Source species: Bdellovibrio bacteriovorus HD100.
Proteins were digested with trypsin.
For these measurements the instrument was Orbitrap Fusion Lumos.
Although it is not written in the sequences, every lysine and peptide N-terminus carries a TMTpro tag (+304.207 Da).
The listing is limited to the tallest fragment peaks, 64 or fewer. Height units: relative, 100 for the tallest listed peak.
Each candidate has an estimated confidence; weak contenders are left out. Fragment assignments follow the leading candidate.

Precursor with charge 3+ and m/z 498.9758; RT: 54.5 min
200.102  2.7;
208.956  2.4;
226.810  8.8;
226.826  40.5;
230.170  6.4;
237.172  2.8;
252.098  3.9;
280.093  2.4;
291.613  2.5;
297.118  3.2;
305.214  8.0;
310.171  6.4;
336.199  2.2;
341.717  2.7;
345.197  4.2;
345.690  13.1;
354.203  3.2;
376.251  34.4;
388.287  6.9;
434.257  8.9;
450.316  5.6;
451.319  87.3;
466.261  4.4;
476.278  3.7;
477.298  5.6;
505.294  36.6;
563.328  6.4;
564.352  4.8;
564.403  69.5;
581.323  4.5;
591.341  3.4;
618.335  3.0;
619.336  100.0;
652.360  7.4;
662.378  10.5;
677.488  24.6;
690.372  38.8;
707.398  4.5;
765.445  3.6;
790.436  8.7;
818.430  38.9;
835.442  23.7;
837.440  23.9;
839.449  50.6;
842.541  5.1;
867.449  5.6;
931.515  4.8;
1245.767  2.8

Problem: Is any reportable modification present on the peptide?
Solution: No, none to report.

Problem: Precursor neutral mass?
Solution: The calculation (m/z − 1.00728) × 3 returns 1493.906 Da.

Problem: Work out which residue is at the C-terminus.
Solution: Lysine (K).

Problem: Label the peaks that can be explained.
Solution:
int. AQ: 200.102
tag ion: 305.214
b1: 376.251
y1: 451.319
a2: 477.298
b2: 505.294
y2: 564.403
a3: 591.341
b3: 619.336
a4: 662.378
y3: 677.488
b4: 690.372
a5: 790.436
b5: 818.430
b6: 931.515

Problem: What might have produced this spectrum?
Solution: AENAQLIK
Probability: 0.99

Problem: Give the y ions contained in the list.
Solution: y1, y2 and y3.

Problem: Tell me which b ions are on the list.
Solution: b1, b2, b3, b4, b5 and b6.